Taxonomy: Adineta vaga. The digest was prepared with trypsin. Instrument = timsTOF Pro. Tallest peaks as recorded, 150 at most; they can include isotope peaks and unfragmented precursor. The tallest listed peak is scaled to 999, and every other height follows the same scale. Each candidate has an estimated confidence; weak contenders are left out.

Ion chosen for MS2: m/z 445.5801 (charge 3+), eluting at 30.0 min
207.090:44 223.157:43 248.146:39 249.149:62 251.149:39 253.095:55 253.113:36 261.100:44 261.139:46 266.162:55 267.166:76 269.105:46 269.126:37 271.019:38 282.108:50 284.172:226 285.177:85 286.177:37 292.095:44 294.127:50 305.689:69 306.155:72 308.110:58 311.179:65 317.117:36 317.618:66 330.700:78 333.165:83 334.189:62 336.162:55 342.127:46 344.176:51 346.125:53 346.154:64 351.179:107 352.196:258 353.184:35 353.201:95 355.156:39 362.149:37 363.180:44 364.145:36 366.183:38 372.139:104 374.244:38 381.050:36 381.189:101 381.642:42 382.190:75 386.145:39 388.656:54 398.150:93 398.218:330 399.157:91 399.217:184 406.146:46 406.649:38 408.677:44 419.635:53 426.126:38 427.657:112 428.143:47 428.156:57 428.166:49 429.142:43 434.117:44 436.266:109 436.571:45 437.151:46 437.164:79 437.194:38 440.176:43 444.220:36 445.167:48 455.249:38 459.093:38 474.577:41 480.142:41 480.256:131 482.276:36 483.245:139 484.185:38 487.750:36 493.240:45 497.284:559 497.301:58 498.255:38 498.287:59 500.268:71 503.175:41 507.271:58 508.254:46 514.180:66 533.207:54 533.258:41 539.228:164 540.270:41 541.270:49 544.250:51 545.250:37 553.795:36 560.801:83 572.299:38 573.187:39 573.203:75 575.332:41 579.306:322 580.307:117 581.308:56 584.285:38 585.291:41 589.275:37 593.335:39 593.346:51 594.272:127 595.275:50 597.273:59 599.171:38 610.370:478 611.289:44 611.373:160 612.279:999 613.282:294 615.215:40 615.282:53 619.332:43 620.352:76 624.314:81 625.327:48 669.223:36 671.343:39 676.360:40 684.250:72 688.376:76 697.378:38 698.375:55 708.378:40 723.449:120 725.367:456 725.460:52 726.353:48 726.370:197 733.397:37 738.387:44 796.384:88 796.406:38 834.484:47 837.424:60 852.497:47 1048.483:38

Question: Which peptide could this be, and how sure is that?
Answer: TLHMEIIVNHK
Confidence in the match: 0.99
Could also be: none in contention

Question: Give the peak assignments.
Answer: [(612.279, "b5"), (497.284, "y4"), (610.370, "y5"), (725.367, "b6"), (398.218, "y3"), (613.282, "b5 iso1"), (352.196, "b3"), (284.172, "y2"), (726.370, "b6 iso1"), (611.373, "y5 iso1"), (483.245, "b4"), (480.256, "y4-NH3"), (594.272, "b5-H2O"), (723.449, "y6"), (351.179, "int. VNH"), (381.189, "y3-NH3"), (353.201, "b3 iso1"), (398.150, "int. HME"), (285.177, "y2 iso1"), (560.801, "y9++"), (382.190, "int. LHM"), (305.689, "y5++"), (249.149, "y4++"), (334.189, "b3-H2O"), (498.287, "y4 iso1"), (266.162, "y2-H2O"), (593.346, "y5-NH3"), (595.275, "b5-H2O iso1"), (852.497, "y7"), (834.484, "y7-H2O"), (269.105, "int. HM"), (363.180, "b6++"), (223.157, "int. LH-CO"), (251.149, "int. LH"), (584.285, "a5"), (286.177, "y2 iso2")]

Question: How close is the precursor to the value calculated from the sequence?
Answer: We calculate m/z 445.5798, so the error is +0.6 ppm.